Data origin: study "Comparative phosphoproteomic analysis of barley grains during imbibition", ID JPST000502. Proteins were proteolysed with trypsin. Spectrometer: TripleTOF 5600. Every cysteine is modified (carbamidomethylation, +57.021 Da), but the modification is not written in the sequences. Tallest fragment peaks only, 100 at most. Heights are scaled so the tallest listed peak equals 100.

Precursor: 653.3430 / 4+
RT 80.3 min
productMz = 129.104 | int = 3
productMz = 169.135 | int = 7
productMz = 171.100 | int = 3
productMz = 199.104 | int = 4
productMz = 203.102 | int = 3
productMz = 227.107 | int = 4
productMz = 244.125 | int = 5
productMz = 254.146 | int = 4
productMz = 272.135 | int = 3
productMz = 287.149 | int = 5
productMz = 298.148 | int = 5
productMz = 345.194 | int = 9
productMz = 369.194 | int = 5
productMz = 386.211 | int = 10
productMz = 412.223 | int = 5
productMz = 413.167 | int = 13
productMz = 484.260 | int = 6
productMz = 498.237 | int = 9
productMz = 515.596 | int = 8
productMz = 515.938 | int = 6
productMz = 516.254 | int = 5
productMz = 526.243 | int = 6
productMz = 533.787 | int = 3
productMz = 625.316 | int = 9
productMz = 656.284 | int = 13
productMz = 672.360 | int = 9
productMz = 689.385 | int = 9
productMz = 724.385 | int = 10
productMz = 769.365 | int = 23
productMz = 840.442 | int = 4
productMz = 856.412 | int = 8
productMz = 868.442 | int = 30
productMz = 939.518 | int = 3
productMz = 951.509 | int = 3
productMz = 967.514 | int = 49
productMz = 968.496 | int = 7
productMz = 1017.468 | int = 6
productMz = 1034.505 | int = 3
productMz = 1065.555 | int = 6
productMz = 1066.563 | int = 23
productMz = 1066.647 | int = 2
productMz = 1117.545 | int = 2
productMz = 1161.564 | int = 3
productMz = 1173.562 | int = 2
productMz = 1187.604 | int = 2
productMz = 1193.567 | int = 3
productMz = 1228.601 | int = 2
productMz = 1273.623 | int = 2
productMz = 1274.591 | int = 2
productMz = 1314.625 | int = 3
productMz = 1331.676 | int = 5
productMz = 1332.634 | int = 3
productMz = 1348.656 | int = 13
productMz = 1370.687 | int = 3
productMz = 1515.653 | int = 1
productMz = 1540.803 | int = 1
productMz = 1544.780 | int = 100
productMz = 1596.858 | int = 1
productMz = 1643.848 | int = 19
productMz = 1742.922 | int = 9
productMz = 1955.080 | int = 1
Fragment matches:
  386.211 y3
  689.385 y5
  345.194 y5²⁺
  1034.505 y8
  1348.656 y12
  1544.780 y14
  515.596 y14³⁺
  1643.848 y15
  1742.922 y16
  1955.080 y18
  244.125 b2
  656.284 b6
  769.365 b7
  868.442 b8
  967.514 b9
  484.260 b9²⁺
  1066.563 b10
  533.787 b10²⁺
  272.135 y2-NH3
  369.194 y3-NH3
  672.360 y5-NH3
  1017.468 y8-NH3
  1187.604 y10-NH3
  1273.623 y11-H2O
  1274.591 y11-NH3
  840.442 a8
  939.518 a9
  413.167 PEAD internal
  516.254 DFRP internal
  625.316 PEADIV internal
Assignment: DKPEADIVVVPVGSAVTEDFRPNR [probable]
Modified residues: none
Monoisotopic mass: 2609.3449 Da
Precursor error: -0.8 ppm
Backbone bonds with an ion: 10 of 23